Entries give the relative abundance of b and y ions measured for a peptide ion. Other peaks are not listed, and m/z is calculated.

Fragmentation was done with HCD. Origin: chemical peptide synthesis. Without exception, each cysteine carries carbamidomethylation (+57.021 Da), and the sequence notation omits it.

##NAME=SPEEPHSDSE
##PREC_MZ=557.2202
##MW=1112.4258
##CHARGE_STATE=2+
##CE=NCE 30
# Product m/z,rel_int,Ion
185.092,70,b(2)
235.092,22,y(2)
314.135,22,b(3)
440.178,29,b(8)++
443.177,25,b(4)
483.694,14,b(9)++
513.704,100,y(9)++
574.210,18,y(5)
671.263,47,y(6)
677.289,15,b(6)
879.348,16,b(8)
929.348,44,y(8)

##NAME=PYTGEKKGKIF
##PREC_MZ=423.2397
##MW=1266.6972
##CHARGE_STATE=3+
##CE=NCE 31
# Product m/z,rel_int,Ion
166.086,80,y(1)
261.123,37,b(2)
279.170,22,y(2)
296.694,7,y(5)++
360.742,27,y(6)++
362.171,10,b(3)
402.716,2,b(7)++
407.265,3,y(3)
419.193,7,b(4)
425.263,2,y(7)++
453.774,22,y(8)++
464.287,21,y(4)
495.274,23,b(9)++
504.298,100,y(9)++
548.235,10,b(5)
551.816,14,b(10)++
585.830,89,y(10)++
592.382,26,y(5)
676.330,2,b(6)
720.477,8,y(6)
849.519,2,y(7)
906.541,9,y(8)
989.541,1,b(9)
1007.588,3,y(9)

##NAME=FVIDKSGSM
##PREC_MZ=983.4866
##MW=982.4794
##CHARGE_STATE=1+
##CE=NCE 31
# Product m/z,rel_int,Ion
247.144,100,b(2)
360.228,11,b(3)
475.255,29,b(4)
509.239,50,y(5)
603.350,18,b(5)
624.266,56,y(6)
690.382,56,b(6)
737.350,34,y(7)
747.404,16,b(7)
834.436,19,b(8)
836.418,4,y(8)

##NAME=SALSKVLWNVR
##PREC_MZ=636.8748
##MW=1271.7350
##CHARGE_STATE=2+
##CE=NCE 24
# Product m/z,rel_int,Ion
159.076,10,b(2)
175.119,12,y(1)
272.160,19,b(3)
274.187,4,y(2)
359.193,31,b(4)
388.230,19,y(3)
457.782,13,y(7)++
487.287,18,b(5)
501.298,46,y(8)++
557.840,58,y(9)++
574.310,57,y(4)
586.356,42,b(6)
593.359,11,y(10)++
687.394,80,y(5)
699.440,32,b(7)
786.462,100,y(6)
885.519,9,b(8)
914.557,29,y(7)
999.562,3,b(9)
1001.589,39,y(8)
1098.631,6,b(10)
1114.673,5,y(9)

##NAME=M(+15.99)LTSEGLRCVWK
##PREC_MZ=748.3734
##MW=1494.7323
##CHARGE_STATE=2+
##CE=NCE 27
# Product m/z,rel_int,Ion
147.113,33,y(1)
261.127,67,b(2)
333.192,100,y(2)
618.314,67,y(10)++
918.498,33,y(7)
1134.572,33,y(9)
1163.555,67,b(10)
1235.620,67,y(10)

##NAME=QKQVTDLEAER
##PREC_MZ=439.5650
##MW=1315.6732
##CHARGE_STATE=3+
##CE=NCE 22
# Product m/z,rel_int,Ion
175.119,6,y(1)
252.624,5,y(4)++
257.161,1,b(2)
293.171,5,b(5)++
304.162,9,y(2)
309.166,14,y(5)++
350.685,9,b(6)++
366.680,2,y(6)++
375.199,57,y(3)
385.219,4,b(3)
407.227,8,b(7)++
417.204,5,y(7)++
471.748,3,b(8)++
484.288,4,b(4)
504.241,100,y(4)
585.336,2,b(5)
594.815,3,y(10)++
617.325,26,y(5)
700.362,15,b(6)
732.352,32,y(6)
813.446,3,b(7)
833.400,5,y(7)

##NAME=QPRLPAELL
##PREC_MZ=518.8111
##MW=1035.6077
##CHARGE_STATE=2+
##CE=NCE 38
# Product m/z,rel_int,Ion
132.102,34,y(1)
245.186,21,y(2)
382.220,4,b(3)
396.722,2,b(7)++
453.264,4,b(8)++
495.304,7,b(4)
663.394,13,b(6)
792.436,100,b(7)
811.504,2,y(7)
905.520,9,b(8)
908.556,2,y(8)

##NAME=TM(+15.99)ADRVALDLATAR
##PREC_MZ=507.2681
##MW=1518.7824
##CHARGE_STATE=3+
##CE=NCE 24
# Product m/z,rel_int,Ion
175.119,1,y(1)
249.090,12,b(2)
266.166,4,y(5)++
296.131,1,b(5)++
323.680,1,y(6)++
345.666,7,b(6)++
347.204,17,y(3)
380.222,1,y(7)++
381.184,21,b(7)++
418.241,41,y(4)
437.726,7,b(8)++
495.240,34,b(9)++
531.325,22,y(5)
551.782,6,b(10)++
587.300,2,b(11)++
600.838,8,y(11)++
636.357,100,y(12)++
646.352,35,y(6)
690.324,5,b(6)
709.875,16,y(13)++
759.436,12,y(7)
761.361,15,b(7)
830.473,3,y(8)
874.445,5,b(8)
989.472,14,b(9)

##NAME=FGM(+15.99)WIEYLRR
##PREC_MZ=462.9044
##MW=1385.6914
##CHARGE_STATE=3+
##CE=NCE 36
# Product m/z,rel_int,Ion
175.119,76,y(1)
205.097,35,b(2)
304.187,35,y(4)++
352.133,11,b(3)
368.709,19,y(5)++
425.251,51,y(6)++
444.304,5,y(3)
518.290,100,y(7)++
591.808,8,y(8)++
607.367,16,y(4)
620.319,24,y(9)++
736.410,24,y(5)
849.494,16,y(6)
1035.573,5,y(7)

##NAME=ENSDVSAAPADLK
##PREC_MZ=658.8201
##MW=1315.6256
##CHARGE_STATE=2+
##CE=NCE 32
# Product m/z,rel_int,Ion
147.113,5,y(1)
244.093,16,b(2)
260.197,20,y(2)
331.125,4,b(3)
375.224,10,y(3)
446.152,10,b(4)
446.261,3,y(4)
543.314,98,y(5)
545.220,4,b(5)
614.351,37,y(6)
685.388,31,y(7)
772.420,100,y(8)
871.488,20,y(9)
986.515,10,y(10)
1073.547,14,y(11)

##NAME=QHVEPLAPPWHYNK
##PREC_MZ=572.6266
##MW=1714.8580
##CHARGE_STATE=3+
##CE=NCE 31
# Product m/z,rel_int,Ion
147.113,16,y(1)
261.156,9,y(2)
266.125,9,b(2)
296.148,12,b(5)++
365.193,11,b(3)
388.208,5,b(7)++
422.709,17,y(6)++
424.219,8,y(3)
471.235,100,y(7)++
494.236,22,b(4)
506.754,2,y(8)++
561.278,16,y(4)
591.289,16,b(5)
611.822,2,y(10)++
676.343,5,y(11)++
704.373,22,b(6)
747.357,11,y(5)
775.410,29,b(7)
844.410,62,y(6)
941.463,68,y(7)
1012.500,9,y(8)

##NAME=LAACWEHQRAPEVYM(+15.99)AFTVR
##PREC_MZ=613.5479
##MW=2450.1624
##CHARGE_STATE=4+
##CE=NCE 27
# Product m/z,rel_int,Ion
175.119,5,y(1)
185.128,22,b(2)
256.166,2,b(3)
261.655,4,y(4)++
274.187,5,y(2)
370.692,9,y(6)++
375.235,33,y(3)
452.223,9,y(7)++
483.895,3,b(12)+++
516.917,5,b(13)+++
522.303,46,y(4)
571.272,4,b(14)+++
574.291,2,y(14)+++
576.772,2,b(9)++
593.341,80,y(5)
612.291,4,b(10)++
614.805,2,y(10)++
620.284,7,b(15)+++
679.332,4,y(16)+++
725.338,38,b(12)++
726.668,1,b(18)+++
728.374,2,y(12)++
732.675,10,y(17)+++
740.376,28,y(6)
756.354,68,y(18)+++
759.691,5,b(19)+++
774.872,100,b(13)++
780.033,48,y(19)+++
792.404,4,y(13)++
856.404,56,b(14)++
860.933,4,y(14)++
903.439,5,y(7)
925.454,2,y(15)++
929.922,14,b(15)++
965.440,11,b(16)++
1018.494,3,y(16)++
1223.574,1,b(10)
1228.603,1,y(10)

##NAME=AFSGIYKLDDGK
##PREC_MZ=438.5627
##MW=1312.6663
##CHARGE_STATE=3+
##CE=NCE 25
# Product m/z,rel_int,Ion
147.113,2,y(1)
204.134,21,y(2)
219.113,15,b(2)
306.145,1,b(3)
319.161,8,y(3)
338.187,1,y(6)++
419.719,7,y(7)++
434.188,3,y(4)
476.261,4,y(8)++
504.772,14,y(9)++
547.272,8,y(5)
548.288,100,y(10)++
621.822,20,y(11)++
675.367,6,y(6)
838.430,9,y(7)

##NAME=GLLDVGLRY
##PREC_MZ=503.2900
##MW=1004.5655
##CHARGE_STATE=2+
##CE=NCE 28
# Product m/z,rel_int,Ion
171.113,33,b(2)
182.081,7,y(1)
284.197,13,b(3)
304.182,3,y(5)++
338.182,5,y(2)
399.224,16,b(4)
412.753,2,b(8)++
418.237,16,y(7)++
451.266,7,y(3)
498.292,7,b(5)
508.288,80,y(4)
607.356,59,y(5)
722.383,100,y(6)
824.499,4,b(8)
835.467,57,y(7)